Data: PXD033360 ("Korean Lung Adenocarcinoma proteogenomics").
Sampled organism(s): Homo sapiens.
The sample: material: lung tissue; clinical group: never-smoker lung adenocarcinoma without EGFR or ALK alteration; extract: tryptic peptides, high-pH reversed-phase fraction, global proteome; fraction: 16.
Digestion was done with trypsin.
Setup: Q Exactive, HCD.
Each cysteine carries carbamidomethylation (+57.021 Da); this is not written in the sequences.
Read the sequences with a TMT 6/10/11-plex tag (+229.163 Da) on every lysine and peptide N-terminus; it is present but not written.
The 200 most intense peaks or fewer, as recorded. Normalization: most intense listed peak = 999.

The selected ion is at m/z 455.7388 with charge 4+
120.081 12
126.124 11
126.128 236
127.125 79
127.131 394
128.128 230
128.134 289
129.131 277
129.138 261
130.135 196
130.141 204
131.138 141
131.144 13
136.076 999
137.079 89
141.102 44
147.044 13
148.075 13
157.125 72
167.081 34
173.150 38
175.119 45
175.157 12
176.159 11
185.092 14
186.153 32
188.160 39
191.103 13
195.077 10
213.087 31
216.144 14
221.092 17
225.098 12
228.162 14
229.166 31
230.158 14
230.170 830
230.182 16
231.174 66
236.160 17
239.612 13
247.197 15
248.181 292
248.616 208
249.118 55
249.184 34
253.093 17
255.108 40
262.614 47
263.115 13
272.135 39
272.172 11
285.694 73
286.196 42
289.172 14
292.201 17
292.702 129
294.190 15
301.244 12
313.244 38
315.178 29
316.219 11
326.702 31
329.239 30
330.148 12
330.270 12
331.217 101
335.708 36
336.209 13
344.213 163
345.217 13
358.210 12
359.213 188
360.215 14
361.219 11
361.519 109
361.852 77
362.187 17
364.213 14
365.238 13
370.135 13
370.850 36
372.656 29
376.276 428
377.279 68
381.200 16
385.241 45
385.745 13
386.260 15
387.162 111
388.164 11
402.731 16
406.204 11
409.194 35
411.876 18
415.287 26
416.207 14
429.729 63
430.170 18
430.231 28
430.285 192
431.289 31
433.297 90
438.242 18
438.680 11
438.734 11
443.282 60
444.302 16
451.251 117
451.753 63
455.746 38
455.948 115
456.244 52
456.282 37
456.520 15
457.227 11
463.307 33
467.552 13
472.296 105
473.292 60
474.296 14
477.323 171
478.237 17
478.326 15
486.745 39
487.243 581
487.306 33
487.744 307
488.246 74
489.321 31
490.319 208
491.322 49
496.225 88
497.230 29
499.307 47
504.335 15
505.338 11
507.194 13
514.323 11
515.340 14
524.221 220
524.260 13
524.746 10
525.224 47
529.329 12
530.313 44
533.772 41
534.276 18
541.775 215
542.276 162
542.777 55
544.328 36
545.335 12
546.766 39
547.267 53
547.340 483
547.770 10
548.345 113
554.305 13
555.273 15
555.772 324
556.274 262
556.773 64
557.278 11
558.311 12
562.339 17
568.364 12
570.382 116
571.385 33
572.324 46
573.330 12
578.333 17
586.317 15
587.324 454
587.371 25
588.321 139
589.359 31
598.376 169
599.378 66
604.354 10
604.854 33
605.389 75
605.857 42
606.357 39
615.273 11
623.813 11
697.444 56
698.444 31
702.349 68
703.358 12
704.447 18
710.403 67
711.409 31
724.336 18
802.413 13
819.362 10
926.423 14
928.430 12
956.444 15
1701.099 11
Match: ELDDRDHYGNK - near certain
Mods: only the fixed ones | Elemental formula: C72[13C]8H124N20[15N]2O26 | Calculated mass: 1818.9266 Da | Error: -0.3 ppm | Share of listed intensity explained: 62% | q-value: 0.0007 | Residues whose order the peaks leave open: none
Fragment annotation: 126.124 tag reporter | 126.128 tag reporter | 127.125 tag reporter | 127.131 tag reporter | 128.128 tag reporter | 128.134 tag reporter | 129.131 tag reporter | 129.138 tag reporter | 130.135 tag reporter | 130.141 tag reporter | 131.138 tag reporter | 131.144 tag reporter | 136.076 Y immonium | 137.079 Y immonium+i | 221.092 int(YG) | 225.098 int(DH-CO) | 230.170 cleaved tag | 231.174 cleaved tag+i | 253.093 int(DH) | 272.135 int(DR) | 331.217 a1 | 359.213 b1 | 360.215 b1+i | 370.850 b7³⁺ | 376.276 y1 | 377.279 y1+i | 387.162 int(DDR) | 388.164 int(DDR)+i | 409.194 int(RDH) | 411.876 y8³⁺ | 429.729 b5²⁺ | 430.231 b5²⁺+i | 444.302 a2 | 472.296 b2 | 473.292 y2-NH3 | 474.296 y2-NH3+i | 478.237 b6-H2O²⁺ | 487.243 b6²⁺ | 487.744 b6²⁺+i | 488.246 b6²⁺+2i | 490.319 y2 | 491.322 y2+i | 524.221 int(DRDH) | 525.224 int(DRDH)+i | 529.329 y3-H2O | 530.313 y3-NH3 | 546.766 b7-H2O²⁺ | 547.267 b7-H2O²⁺+i | 547.340 y3 | 547.770 b7-H2O²⁺+2i | 548.345 y3+i | 555.772 b7²⁺ | 556.274 b7²⁺+i | 556.773 b7²⁺+2i | 557.278 b7²⁺+3i | 587.324 b3 | 702.349 b4 | 703.358 b4+i | 710.403 y4 | 711.409 y4+i | 956.444 b6-NH3